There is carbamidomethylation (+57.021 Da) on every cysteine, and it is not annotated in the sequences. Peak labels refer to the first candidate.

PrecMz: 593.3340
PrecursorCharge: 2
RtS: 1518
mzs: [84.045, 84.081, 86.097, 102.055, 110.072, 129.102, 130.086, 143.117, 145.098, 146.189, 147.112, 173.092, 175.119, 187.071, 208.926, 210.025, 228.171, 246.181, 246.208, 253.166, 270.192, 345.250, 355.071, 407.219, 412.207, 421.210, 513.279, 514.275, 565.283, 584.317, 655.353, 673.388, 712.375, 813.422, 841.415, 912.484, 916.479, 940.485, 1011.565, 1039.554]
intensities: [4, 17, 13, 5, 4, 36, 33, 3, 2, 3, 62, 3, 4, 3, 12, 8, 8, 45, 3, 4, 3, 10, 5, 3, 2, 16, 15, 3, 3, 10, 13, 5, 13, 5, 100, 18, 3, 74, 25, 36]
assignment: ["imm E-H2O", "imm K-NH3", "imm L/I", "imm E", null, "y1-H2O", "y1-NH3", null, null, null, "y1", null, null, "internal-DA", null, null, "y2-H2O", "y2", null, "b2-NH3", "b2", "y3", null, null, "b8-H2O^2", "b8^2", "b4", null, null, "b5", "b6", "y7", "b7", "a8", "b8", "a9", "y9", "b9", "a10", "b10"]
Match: LRQDAAGEVVK
Match probability: 99%
Other possibilities: none in contention
Error: +1.8 ppm
Bonds covered: 8 of 10
Taxon: Amycolatopsis mediterranei

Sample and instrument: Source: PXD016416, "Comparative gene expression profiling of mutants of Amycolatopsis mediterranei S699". The analysed material came from Amycolatopsis mediterranei S699. Cells lysed in SDS/DTT buffer with heat-freeze cycles and bead beating, acetone/TCA precipitation, trypsin digestion (in-solution or in-gel), nanoLC C18 reversed-phase with data-dependent MS/MS on an Orbitrap. Experimental condition: material: cells. The sample was digested using trypsin. The measurements were made on Q Exactive.